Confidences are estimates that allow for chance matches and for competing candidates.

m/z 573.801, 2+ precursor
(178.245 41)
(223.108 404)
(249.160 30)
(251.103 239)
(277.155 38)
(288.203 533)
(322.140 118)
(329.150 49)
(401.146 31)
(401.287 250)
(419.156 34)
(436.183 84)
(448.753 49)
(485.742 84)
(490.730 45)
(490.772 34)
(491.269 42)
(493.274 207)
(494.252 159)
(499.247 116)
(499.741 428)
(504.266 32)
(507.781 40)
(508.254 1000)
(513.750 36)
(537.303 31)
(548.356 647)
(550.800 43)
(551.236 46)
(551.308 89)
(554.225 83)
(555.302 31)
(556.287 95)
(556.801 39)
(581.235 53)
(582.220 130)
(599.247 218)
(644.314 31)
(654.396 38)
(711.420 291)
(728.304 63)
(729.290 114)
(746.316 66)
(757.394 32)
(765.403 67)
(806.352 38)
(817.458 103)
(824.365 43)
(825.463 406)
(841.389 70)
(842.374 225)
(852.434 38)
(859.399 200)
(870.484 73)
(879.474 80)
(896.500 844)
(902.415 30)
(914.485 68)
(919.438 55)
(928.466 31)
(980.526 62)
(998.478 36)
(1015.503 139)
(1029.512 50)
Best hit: SYANYFIRL (prob. 99%)
Modified residues: none
Intensity explained: 77%
Precursor neutral mass: 1145.587 Da
Peak identities: a2 (223.108) | b2 (251.103) | y2 (288.203) | b3 (322.140) | y3 (401.287) | b4-NH3 (419.156) | b4 (436.183) | y7^2 (448.753) | b8-H2O^2 (499.247) | b8-NH3^2 (499.741) | b8^2 (508.254) | y4 (548.356) | b5-H2O (581.235) | b5-NH3 (582.220) | b5 (599.247) | y5 (711.420) | b6-H2O (728.304) | b6-NH3 (729.290) | b6 (746.316) | y6 (825.463) | b7-H2O (841.389) | b7-NH3 (842.374) | b7 (859.399) | y7-NH3 (879.474) | y7 (896.500) | b8-NH3 (998.478) | b8 (1015.503)

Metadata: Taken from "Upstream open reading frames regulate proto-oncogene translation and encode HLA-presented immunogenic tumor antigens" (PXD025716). Sample origin: Homo sapiens. Sample conditions: material: CD34-enriched hematopoietic progenitor cells from mobilized blood; clinical group: benign (no hematological malignancy); extract: HLA class I peptides (W6/32 immunoaffinity); method: nano-LC-MS/MS, Orbitrap Fusion Lumos, CID, positive. These peptides were analyzed without prior protease digestion. These are CID spectra.